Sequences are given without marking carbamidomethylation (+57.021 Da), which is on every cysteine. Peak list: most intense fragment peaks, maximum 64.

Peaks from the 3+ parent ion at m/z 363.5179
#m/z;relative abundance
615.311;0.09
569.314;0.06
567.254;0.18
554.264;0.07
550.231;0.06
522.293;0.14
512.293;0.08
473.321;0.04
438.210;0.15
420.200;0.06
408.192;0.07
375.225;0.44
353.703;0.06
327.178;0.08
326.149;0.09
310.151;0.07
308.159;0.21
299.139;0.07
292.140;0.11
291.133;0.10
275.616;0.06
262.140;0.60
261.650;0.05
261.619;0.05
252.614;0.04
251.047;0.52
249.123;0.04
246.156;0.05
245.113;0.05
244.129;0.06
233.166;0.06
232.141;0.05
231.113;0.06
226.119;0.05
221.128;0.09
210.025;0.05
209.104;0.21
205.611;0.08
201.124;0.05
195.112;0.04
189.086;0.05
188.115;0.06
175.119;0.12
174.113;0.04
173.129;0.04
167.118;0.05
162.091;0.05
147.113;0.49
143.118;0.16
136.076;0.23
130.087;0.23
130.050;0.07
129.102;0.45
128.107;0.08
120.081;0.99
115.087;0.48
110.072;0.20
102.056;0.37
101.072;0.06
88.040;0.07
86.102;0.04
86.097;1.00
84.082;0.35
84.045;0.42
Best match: AHTQEFIDK [very high, 99%]
Mods: none
Formula: C48H73N13O16
Calculated mass: 1087.5298 Da
Precursor mass error: +1.9 ppm
Bond coverage: 7 of 8
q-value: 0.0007
Observed mass: 1087.532 Da
Order not fixed by the main ion series: A1-H2
Ion assignments: imm E-H2O at 84.045, imm K-NH3 at 84.082, imm L/I at 86.097, imm D at 88.040, imm Q at 101.072, imm E at 102.056, imm H at 110.072, imm F at 120.081, y1-H2O at 129.102, y1-NH3 at 130.087, y1 at 147.113, y3²⁺ at 188.115, b2 at 209.104, y2-H2O at 244.129, y2-NH3 at 245.113, y4²⁺ at 261.650, y2 at 262.140, b5-NH3²⁺ at 275.616, b3-H2O at 292.140, b3 at 310.151, y3 at 375.225, b4-H2O at 420.200, b4 at 438.210, y4 at 522.293, b5-NH3 at 550.231, b5 at 567.254

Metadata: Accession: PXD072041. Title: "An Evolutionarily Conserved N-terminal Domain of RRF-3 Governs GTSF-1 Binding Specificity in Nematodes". Species listed for the study: Caenorhabditis briggsae and Pristionchus pacificus. The study tests whether the nematode GTSF-1 binds the RNA-dependent RNA polymerase RRF-3, rather than PIWI, across nematode species, and maps the binding domain. Immunoprecipitation with mass spectrometry of GTSF-1 from gravid adult lysates of C. briggsae and P. pacificus was compared with rabbit IgG control pull-downs or gtsf-1 deletion animals, with 4 biological replicates. The sample: material: whole animals (gravid adults); genotype: wild type; treatment: IgG control (rabbit IgG); time: adult; extract: immunoprecipitation. Protease: trypsin. MS instrument: Q Exactive Plus | fragmentation: HCD.